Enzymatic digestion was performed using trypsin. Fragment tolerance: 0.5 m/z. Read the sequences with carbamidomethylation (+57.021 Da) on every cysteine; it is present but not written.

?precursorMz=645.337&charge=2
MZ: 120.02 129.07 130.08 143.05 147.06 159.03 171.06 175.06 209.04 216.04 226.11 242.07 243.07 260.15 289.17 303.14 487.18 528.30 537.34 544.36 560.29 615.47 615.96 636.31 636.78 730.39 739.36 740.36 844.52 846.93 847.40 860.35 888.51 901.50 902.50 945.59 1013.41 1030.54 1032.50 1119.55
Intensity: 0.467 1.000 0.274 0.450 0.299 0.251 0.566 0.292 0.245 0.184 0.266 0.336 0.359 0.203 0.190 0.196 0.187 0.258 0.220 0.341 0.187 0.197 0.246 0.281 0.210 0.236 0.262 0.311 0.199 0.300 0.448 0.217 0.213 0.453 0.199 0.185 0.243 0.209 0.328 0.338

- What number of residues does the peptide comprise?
  The peptide has 13 residues.

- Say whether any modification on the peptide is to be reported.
  No modifications to list.

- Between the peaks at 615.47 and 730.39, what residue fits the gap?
  Subtraction gives 114.92, which matches the residue mass of aspartate (D) (115.03).

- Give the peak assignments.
  y2 +QI = 260.15, y4 +KV = 487.18, y5 +Q = 615.47, y6 +D = 730.39, y8 +TG = 888.51, y10 +GS = 1032.50, y11 +S = 1119.55, b2 +VA = 171.06, b7 = 560.29, b11 = 1030.54, y2-H2O = 242.07, b11-NH3 = 1013.41, a2 = 143.05, p-H2O²⁺ = 636.31

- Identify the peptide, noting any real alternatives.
  VASGSTGDQKVQI
Certainty: secure

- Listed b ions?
  b2, b7 and b11.

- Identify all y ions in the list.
  y2, y4, y5, y6, y8, y10 and y11.

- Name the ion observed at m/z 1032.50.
  The peak at m/z 1032.50 is assigned to y10, which represents the last 10 residues (GSTGDQKVQI), charge 1+.

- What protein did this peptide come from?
  Protein-arginine deiminase type-4 (PADI4, Q9UM07), residues 82 to 94.